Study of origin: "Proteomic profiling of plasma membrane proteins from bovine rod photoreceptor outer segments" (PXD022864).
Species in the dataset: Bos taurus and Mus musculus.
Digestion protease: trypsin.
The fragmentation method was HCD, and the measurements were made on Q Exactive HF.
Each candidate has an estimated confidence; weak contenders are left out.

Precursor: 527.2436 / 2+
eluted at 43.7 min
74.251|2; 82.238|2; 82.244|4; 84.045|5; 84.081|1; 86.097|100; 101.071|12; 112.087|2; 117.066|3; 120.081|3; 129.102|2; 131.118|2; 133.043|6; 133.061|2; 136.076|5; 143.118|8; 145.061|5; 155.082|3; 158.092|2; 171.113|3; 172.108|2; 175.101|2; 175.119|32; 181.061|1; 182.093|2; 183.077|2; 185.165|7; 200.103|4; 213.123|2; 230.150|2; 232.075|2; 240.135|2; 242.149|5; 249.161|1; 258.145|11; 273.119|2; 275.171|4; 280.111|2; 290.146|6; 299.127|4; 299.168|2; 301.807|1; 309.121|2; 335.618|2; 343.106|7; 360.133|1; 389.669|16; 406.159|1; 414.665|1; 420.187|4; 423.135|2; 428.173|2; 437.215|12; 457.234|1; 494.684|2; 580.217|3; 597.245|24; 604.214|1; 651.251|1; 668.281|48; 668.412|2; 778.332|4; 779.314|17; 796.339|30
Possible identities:
1. SGIQAC[Carbamidomethyl]FDR, probability 0.99
Mods: carbamidomethylation on C6
Elemental formula: C43H68N14O15S
Theoretical neutral mass: 1052.4709 Da
Share of listed intensity explained: 84%
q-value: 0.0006
Measured neutral mass: 1052.473 Da
Order taken from the database: S1-G2
Annotation:
- 84.05: immonium Q-NH3
- 86.10: immonium L/I
- 101.07: immonium Q
- 112.09: immonium R-NH3
- 117.07: a2
- 120.08: immonium F
- 133.04: immonium C(cam)
- 143.12: int. GI-CO
- 145.06: b2
- 158.09: y1-NH3
- 171.11: int. GI
- 172.11: int. QA-CO
- 175.12: y1
- 200.10: int. QA
- 230.15: a3
- 232.08: int. AC[Carbamidomethyl]
- 240.14: b3-H2O
- 242.15: int. IQ
- 258.15: b3
- 273.12: y2-NH3
- 290.15: y2
- 299.13: y4++
- 360.13: int. QAC[Carbamidomethyl]
- 389.67: y6-H2O++
- 420.19: y3-NH3
- 423.14: int. C[Carbamidomethyl]FD
- 437.22: y3
- 580.22: y4-NH3
- 597.25: y4
- 651.25: y5-NH3
- 668.28: y5
- 778.33: y6-H2O
- 779.31: y6-NH3
- 796.34: y6